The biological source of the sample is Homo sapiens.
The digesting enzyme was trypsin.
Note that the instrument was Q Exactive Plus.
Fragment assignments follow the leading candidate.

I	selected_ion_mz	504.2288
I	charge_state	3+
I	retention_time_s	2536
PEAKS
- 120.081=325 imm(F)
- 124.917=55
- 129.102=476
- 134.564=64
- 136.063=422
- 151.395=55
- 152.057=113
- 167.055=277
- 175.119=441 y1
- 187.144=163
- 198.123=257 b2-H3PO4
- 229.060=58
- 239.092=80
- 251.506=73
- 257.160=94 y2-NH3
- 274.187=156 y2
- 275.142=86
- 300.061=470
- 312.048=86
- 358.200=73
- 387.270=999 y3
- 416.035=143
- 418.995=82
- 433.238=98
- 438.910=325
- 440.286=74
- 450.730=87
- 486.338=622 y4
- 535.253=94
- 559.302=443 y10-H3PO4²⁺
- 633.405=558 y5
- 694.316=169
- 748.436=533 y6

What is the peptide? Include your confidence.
{"S(ph)KGS(ph)DKDFVIVR": "99%"}

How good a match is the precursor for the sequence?
Since the calculated m/z is 504.2283, the error works out to +1.1 ppm.

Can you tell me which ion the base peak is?
At m/z 387.270 the ion is y3, which denotes the last 3 residues (IVR), charge 1+.